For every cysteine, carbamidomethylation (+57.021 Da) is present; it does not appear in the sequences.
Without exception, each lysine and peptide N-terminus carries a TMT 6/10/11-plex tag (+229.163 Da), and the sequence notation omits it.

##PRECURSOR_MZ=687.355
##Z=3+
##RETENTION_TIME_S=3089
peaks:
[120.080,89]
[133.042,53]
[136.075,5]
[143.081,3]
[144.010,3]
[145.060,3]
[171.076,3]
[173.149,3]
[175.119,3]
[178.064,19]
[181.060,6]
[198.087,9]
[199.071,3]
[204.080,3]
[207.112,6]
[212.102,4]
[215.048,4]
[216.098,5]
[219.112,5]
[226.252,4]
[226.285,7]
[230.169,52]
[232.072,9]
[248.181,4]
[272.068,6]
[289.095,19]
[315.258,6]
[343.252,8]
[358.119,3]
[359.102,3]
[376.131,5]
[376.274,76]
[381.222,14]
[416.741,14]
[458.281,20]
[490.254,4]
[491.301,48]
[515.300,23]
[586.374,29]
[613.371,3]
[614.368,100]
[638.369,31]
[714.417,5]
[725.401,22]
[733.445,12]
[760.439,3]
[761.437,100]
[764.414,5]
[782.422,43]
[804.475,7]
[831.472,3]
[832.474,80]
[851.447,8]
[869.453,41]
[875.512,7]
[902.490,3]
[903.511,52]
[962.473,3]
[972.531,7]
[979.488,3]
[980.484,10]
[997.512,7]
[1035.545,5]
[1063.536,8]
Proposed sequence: IDGVFAACQSGSFDK
Match probability: 0.99
Alternative assignments: none found
Modified residues: only the fixed ones; Monoisotopic mass: 2059.0450 Da; Explained intensity: 87%; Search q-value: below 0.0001; From protein: Replication factor C subunit 4 (RFC4, P35249); Species: Homo sapiens; Precursor neutral mass: 2059.043 Da; Stretches of unproven order: none
Fragment annotation:
Imm-F: 120.080
Imm-C(cam): 133.042
int. AA: 143.081
int. SG: 145.060
int. QS-H2O: 198.087
int. AC-CO: 204.080
int. QS: 216.098
int. FA: 219.112
whole tag: 230.169
int. AC: 232.072
int. CQ: 289.095
a(1): 315.258
b(1): 343.252
y(1): 376.274
b(2): 458.281
y(7)-H2O^2: 490.254
y(2): 491.301
b(3): 515.300
a(4): 586.374
b(4): 614.368
y(3): 638.369
y(4): 725.401
a(5): 733.445
b(5): 761.437
y(5)-H2O: 764.414
y(5): 782.422
a(6): 804.475
b(6): 832.474
y(6)-H2O: 851.447
y(6): 869.453
a(7): 875.512
b(7): 903.511
y(7)-NH3: 980.484
y(7): 997.512
a(8): 1035.545
b(8): 1063.536

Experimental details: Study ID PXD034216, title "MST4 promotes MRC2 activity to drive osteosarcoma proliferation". Organism of origin: Homo sapiens. The sample: strain: SaOS-2; material: osteosarcoma cells; tmt mix: MST4 overexpression and empty vector control, three replicates each. Proteolysis was carried out with trypsin. Fragmentation was carried out by HCD, with Orbitrap Fusion as the instrument.